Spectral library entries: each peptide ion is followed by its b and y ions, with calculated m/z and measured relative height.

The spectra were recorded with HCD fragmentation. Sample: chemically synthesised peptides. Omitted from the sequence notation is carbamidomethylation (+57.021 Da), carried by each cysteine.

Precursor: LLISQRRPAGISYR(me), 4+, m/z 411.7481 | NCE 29
189.135 3 y1
227.175 3 b2
435.578 8 y11^3
439.230 3 y3
467.267 3 y8^2
473.272 94 y12^3
510.967 100 y13^3
546.835 2 b10^2
777.425 4 y7

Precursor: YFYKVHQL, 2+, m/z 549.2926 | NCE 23
260.160 16 y2
311.139 41 b2
394.227 18 y6^2
397.219 11 y3
467.761 27 y7^2
474.202 5 b3
483.745 51 b7^2
496.288 12 y4
624.383 21 y5
701.366 7 b5
787.446 100 y6
838.425 38 b6
934.515 15 y7

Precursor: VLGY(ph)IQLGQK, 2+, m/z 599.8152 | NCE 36
147.113 14 y1
213.160 24 b2
270.181 9 b3
275.171 6 y2
332.193 47 y3
445.277 44 y4
493.739 3 y8^2
513.211 6 b4
550.281 12 y9^2
573.336 22 y5
626.295 2 b5
686.420 27 y6
929.449 12 y7
986.471 100 y8
1099.555 10 y9

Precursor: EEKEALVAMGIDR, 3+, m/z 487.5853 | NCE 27
175.119 10 y1
290.146 4 y2
296.150 11 y5^2
331.668 3 y6^2
350.679 1 b6^2
381.202 1 y7^2
400.213 4 b7^2
403.230 9 y3
435.732 2 b8^2
460.251 100 y4
516.230 1 b4
587.267 4 b5
591.292 62 y5
662.329 64 y6
700.351 23 b6
761.397 7 y7
799.420 10 b7
870.457 10 b8

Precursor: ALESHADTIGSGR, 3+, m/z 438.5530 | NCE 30
175.119 11 y1
185.128 17 b2
232.140 5 y2
319.172 9 y3
376.194 100 y4
457.228 41 y9^2
489.278 16 y5
500.744 20 y10^2
538.262 6 b5
565.265 25 y11^2
590.326 20 y6
609.299 3 b6
621.807 12 y12^2
705.353 31 y7
724.326 10 b7
776.390 40 y8
825.374 18 b8
913.449 4 y9
1000.481 3 y10

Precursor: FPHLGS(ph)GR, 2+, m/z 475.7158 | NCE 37
175.119 100 y1
232.140 37 y2
245.128 22 b2
353.655 14 y6^2
382.187 20 b3
402.182 6 y7^2
569.244 11 y5

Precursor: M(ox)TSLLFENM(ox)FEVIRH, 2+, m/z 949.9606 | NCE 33
156.077 26 y1
249.090 100 b2
312.178 33 y2
336.122 24 b3
425.262 19 y3
449.206 25 b4
524.330 23 y4
562.291 9 b5
653.373 11 y5
669.319 5 y10^2
725.861 5 y11^2
782.403 3 y12^2
800.441 27 y6
947.477 9 y7
1061.520 24 y8
1190.562 29 y9
1337.631 50 y10
1450.715 22 y11
1563.799 5 y12
1650.831 6 y13

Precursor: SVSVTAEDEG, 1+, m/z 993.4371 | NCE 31
187.108 100 b2
205.082 14 y2
274.140 86 b3
320.109 31 y3
373.208 21 b4
449.151 23 y4
474.256 47 b5
545.293 14 b6
621.236 34 y6

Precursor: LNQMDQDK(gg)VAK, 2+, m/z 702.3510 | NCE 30
147.113 29 y1
218.150 45 y2
228.134 43 b2
317.218 18 y3
356.193 47 b3
559.356 25 y4
588.788 11 y9^2
602.260 5 b5
645.809 30 y10^2
674.383 23 y5
802.442 29 y6
917.469 100 y7
1048.509 98 y8
1176.568 40 y9
1186.552 5 b9
1290.611 10 y10

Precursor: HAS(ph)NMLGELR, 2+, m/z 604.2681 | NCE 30
175.119 20 y1
209.103 100 b2
288.203 53 y2
376.102 4 b3
474.267 20 y4
587.351 17 y5
621.185 9 b5
718.392 14 y6
734.269 8 b6
832.435 30 y7
920.333 11 b8
999.433 29 y8
1070.470 11 y9

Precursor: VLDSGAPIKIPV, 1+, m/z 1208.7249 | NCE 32
215.139 8 y2
328.187 1 b3
328.223 1 y3
456.318 4 y4
472.240 3 b5
543.277 20 b6
640.330 11 b7
666.455 6 y6
753.414 21 b8
881.509 20 b9
994.593 100 b10
1091.646 2 b11